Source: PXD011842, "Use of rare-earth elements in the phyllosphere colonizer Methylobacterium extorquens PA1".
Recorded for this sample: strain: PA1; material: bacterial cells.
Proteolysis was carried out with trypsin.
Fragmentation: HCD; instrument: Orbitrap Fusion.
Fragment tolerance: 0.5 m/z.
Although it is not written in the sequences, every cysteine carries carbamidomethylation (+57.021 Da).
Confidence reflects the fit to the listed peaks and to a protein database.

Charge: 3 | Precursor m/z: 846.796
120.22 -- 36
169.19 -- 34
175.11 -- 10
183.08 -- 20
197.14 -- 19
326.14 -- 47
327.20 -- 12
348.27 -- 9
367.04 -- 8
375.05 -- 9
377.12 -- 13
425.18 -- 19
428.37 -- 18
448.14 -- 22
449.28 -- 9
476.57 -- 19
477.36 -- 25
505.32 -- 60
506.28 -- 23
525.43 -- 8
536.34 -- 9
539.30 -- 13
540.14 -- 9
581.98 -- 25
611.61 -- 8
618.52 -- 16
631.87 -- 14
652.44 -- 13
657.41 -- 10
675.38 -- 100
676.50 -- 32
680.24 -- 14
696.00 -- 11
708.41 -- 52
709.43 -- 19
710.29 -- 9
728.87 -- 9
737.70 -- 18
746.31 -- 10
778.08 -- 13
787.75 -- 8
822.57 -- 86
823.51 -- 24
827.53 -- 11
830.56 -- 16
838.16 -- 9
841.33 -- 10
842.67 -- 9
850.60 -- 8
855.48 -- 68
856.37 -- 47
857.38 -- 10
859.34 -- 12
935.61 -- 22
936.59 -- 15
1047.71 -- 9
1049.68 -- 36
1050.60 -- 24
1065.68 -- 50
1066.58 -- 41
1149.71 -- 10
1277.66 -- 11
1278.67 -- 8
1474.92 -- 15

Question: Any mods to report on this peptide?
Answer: No modification to report.

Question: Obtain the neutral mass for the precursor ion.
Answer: 2537.366 Da, i.e. (m/z − 1.00728) × 3.

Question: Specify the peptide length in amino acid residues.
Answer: The peptide is 24 residues long.

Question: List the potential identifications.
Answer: {"HVETLGAFPLPVEVNLFGIGATTR": "99%"}

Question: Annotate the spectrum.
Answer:
y1 175.11
y3 377.12
y5 505.32
y6 618.52
y7 675.38
y8 822.57
y9 935.61
y10 1049.68
y10^2 525.43
y12 1277.66
y14^2 737.70
y16^2 842.67
b7 708.41
b8 855.48
b8^2 428.37
b10 1065.68
b11^2 581.98
b13^2 696.00
b16^2 859.34
y7-H2O 657.41
b3-H2O 348.27
a8 827.53
immonium F 120.22
y5 13C 506.28
y7 13C 676.50
b7 13C 709.43
y8 13C 823.51
b8 13C 856.37
y9 13C 936.59
y10 13C 1050.60
b10 13C 1066.58
y12 13C 1278.67

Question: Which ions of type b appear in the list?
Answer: b7, b8, b10, b11, b13 and b16.

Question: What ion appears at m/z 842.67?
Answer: The signal at m/z 842.67 is annotated y16^2: the last 16 residues (PLPVEVNLFGIGATTR), charge 2+.

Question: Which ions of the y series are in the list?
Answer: y1, y3, y5, y6, y7, y8, y9, y10, y12, y14 and y16.